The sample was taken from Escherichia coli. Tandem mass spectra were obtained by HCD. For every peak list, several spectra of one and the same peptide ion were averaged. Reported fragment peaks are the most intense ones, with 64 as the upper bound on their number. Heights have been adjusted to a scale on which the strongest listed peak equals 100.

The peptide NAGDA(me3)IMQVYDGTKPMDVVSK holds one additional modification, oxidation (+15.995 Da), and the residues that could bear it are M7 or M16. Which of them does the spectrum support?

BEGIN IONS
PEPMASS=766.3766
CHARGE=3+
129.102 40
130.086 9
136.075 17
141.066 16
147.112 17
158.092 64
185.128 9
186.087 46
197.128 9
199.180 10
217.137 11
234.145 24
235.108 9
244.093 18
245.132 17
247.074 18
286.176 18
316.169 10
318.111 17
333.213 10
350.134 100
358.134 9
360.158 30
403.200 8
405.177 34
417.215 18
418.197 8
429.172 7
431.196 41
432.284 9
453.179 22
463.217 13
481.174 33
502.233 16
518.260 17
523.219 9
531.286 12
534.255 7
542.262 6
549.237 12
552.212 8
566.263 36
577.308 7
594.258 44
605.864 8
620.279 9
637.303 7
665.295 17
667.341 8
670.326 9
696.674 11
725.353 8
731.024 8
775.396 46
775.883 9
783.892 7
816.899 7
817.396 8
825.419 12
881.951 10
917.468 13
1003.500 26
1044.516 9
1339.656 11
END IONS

With the modification at M7, the peptide reads NAGDA(me3)IM(ox)QVYDGTKPMDVVSK. y_10²⁺ at 531.286, y_7 at 775.396 and y_12 at 1339.656 can be matched with the modification on M7, but not with it on M16.

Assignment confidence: very strong, 99%
Ion assignments:
- 129.102: y_1-H2O
- 130.086: y_1-NH3
- 136.075: Imm-Y
- 147.112: y_1
- 158.092: a_2
- 186.087: b_2
- 234.145: y_2
- 244.093: int(AGD)
- 286.176: int(VVS)
- 333.213: y_3
- 358.134: b_4
- 432.284: y_4
- 531.286: y_10²⁺
- 542.262: int(PMDVV)
- 667.341: b_7-CH4SO
- 670.326: y_12²⁺
- 775.396: y_7
- 783.892: y_14²⁺
- 1339.656: y_12